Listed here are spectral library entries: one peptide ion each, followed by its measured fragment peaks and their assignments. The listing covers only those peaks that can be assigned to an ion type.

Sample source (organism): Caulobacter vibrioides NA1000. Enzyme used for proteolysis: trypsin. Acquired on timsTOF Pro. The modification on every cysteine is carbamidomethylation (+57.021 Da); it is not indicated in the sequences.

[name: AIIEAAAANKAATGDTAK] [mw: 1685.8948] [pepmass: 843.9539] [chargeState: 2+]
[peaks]
218.1476; 2.8 <y2>
274.1037; 2.3 <internal-TGD>
298.2105; 1.5 <b3>
314.1702; 1.7 <internal-IEA>
385.2090; 1.1 <internal-IEAA>
427.2473; 2.4 <b4>
498.2912; 9.3 <b5>
569.3317; 4.7 <b6>
586.8016; 1.6 <y13-NH3^2>
592.2983; 1.6 <y6>
622.3280; 1.1 <y14-NH3^2>
630.8227; 1.4 <y14^2>
640.3685; 1.4 <b7>
734.3701; 4.0 <y8>
743.3867; 1.1 <y16-NH3^2>
958.4846; 1.1 <y10-H2O>
976.5006; 5.4 <y10>
1047.5381; 8.5 <y11>
1118.5634; 1.3 <y12>
1172.5972; 2.9 <y13-NH3>
1189.6281; 3.4 <y13>
1502.7754; 7.5 <y16>
1686.9016; 100.0 <p>
Estimated confidence: high, 99%

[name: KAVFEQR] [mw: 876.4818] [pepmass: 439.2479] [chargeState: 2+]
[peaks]
277.1164; 1.7 <internal-FE>
281.1964; 3.2 <b3-H2O>
282.1793; 5.3 <b3-NH3>
286.1506; 5.3 <y2-NH3>
290.1472; 1.3 <y4^2>
299.2068; 1.0 <b3>
303.1777; 11.0 <y2>
405.1741; 1.1 <internal-FEQ>
414.2056; 1.3 <y3-H2O>
415.1936; 1.3 <y3-NH3>
432.2226; 6.8 <y3>
446.2753; 1.4 <b4>
562.2604; 6.3 <y4-NH3>
575.3225; 2.0 <b5>
579.2886; 58.0 <y4>
661.3293; 2.1 <y5-NH3>
678.3560; 68.8 <y5>
732.3733; 3.8 <y6-NH3>
749.3926; 100.0 <y6>
877.4890; 9.4 <p>
Estimated confidence: high, 99%

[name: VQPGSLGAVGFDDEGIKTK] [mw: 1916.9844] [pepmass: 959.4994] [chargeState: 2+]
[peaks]
228.1381; 3.9 <b2>
230.1493; 3.0 <y2-H2O>
248.1582; 2.3 <y2>
358.2416; 2.5 <y3-H2O>
360.1053; 3.0 <internal-DDE>
376.2515; 2.6 <y3>
483.2580; 2.7 <internal-PGSLGA>
564.3043; 1.9 <b6-H2O>
582.3327; 13.5 <b6>
639.3483; 5.7 <b7>
675.3951; 7.7 <y6>
710.3892; 6.5 <b8>
768.8951; 2.1 <y15^2>
790.4253; 7.6 <y7>
950.4857; 2.3 <p-H2O^2>
1109.5441; 10.4 <y10>
1208.6202; 8.8 <y11>
1226.5873; 2.0 <b13-NH3>
1279.6567; 4.2 <y12>
1372.6484; 2.1 <b14>
1690.8682; 100.0 <y17>
1917.9955; 59.5 <p>
Estimated confidence: high, 99%

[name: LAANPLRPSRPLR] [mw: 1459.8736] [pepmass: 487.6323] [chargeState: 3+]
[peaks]
385.2541; 4.9 <y3>
537.8307; 9.3 <y9-NH3^2>
538.8233; 8.9 <b10^2>
546.3423; 8.5 <y9^2>
546.8468; 9.3 <y9^2 M+1>
587.3525; 6.5 <b11^2>
603.3699; 5.3 <y10^2>
630.3686; 9.3 <y11-NH3^2>
665.4054; 3.0 <y12-H2O^2>
665.8892; 17.0 <y12-NH3^2>
1259.7273; 19.9 <y11-NH3>
1276.7653; 21.7 <y11>
1347.7966; 49.8 <y12>
1460.8782; 100.0 <p>
Estimated confidence: high, 98%